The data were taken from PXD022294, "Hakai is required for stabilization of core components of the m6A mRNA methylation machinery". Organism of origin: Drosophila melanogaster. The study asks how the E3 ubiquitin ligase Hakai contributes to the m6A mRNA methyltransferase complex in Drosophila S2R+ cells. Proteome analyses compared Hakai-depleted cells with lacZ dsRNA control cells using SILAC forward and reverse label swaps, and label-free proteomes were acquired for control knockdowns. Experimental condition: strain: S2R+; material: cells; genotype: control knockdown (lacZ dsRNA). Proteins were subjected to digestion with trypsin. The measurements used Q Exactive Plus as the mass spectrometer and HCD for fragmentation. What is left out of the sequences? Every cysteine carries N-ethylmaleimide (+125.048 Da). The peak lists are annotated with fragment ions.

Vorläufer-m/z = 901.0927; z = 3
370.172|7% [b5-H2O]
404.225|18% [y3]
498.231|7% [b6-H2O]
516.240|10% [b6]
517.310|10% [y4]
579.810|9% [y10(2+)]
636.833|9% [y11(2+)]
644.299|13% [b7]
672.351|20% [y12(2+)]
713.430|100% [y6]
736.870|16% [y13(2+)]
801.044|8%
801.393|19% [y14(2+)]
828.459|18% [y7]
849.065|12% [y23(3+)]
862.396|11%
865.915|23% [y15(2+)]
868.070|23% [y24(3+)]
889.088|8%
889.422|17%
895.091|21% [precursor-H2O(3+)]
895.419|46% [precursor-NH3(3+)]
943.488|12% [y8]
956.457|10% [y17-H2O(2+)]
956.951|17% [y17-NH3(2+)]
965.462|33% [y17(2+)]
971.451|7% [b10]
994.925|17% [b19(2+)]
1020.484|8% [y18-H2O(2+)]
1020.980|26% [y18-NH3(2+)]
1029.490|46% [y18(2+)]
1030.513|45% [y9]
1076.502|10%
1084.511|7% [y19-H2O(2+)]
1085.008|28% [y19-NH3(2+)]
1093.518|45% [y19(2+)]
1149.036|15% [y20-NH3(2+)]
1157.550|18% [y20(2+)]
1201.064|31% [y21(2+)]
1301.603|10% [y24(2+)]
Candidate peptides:
1. VGGSSQQQQAEEEANKSDDPVITQR - 0.99
Chemical formula: C108H177N35O46 | Calculated monoisotopic mass: 2700.2587 Da | Mass error: -0.9 ppm | Explained intensity: 93% | Backbone bonds with an ion: 19 of 24 | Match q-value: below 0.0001 | Observed mass: 2700.256 Da